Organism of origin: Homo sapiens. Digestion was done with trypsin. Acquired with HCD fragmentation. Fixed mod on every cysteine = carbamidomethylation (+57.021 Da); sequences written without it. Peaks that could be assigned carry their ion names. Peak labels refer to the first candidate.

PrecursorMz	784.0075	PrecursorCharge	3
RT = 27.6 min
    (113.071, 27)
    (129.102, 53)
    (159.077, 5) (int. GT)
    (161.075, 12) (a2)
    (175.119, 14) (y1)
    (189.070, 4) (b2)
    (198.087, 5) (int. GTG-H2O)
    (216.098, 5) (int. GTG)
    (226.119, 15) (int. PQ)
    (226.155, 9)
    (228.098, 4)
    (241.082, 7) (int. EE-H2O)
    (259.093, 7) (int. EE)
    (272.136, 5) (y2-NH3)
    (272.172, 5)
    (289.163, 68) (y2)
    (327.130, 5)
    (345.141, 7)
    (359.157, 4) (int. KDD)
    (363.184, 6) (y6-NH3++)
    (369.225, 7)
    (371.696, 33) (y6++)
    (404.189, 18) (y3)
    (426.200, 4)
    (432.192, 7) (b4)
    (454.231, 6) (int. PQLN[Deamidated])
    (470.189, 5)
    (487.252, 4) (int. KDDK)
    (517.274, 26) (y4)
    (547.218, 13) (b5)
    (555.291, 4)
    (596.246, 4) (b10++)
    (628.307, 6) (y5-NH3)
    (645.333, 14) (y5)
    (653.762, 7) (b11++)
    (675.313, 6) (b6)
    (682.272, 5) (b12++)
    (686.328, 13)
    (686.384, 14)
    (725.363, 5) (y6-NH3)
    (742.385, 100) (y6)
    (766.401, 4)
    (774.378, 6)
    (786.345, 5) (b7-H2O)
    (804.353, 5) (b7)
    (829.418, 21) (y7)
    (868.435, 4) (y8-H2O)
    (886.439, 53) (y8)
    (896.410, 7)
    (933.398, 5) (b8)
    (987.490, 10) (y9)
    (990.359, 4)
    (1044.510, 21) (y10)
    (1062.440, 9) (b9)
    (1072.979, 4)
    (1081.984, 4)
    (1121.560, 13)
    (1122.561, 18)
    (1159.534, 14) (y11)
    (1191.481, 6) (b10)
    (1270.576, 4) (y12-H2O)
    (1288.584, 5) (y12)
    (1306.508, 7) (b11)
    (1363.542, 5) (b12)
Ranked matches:
- GMKDDKEEEEDGTGSPQLN[Deamidated]NR | 0.98
Molecular formula: C92H148N28O42S
Theoretical neutral mass: 2349.0027 Da
Intensity explained: 73%
Backbone bonds with an ion: 18 of 20
Source protein: Beta-arrestin-1 (ARRB1, P49407)
Residues: 398-418
Precursor neutral mass: 2349.001 Da